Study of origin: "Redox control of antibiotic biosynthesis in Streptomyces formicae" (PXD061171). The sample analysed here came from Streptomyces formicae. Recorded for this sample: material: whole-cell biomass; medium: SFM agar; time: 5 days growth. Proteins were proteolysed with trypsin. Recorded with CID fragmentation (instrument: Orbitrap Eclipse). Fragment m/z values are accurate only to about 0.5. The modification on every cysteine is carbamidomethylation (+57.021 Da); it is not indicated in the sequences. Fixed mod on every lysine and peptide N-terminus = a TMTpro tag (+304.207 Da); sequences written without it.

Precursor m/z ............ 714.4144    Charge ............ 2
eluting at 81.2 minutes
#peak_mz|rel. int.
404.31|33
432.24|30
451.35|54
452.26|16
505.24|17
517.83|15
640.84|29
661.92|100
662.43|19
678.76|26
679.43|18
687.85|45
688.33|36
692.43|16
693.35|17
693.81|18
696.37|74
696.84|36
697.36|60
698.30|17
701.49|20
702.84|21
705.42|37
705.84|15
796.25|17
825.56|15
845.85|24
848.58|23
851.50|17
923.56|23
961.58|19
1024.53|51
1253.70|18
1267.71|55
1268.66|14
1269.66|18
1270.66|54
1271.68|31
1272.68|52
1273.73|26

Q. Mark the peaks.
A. 1024.53: y8; 705.42: precursor-H2O^2+; 404.31: b1; 923.56: y7; 848.58: b5; 701.49: b4; 961.58: b6; 1253.70: b8; 505.24: b2

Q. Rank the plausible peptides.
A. VTPVFLYER (prob. 99%)

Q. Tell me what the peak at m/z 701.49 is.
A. Peak at m/z 701.49, assigned b4: the first 4 residues (VTPV), charge 1+.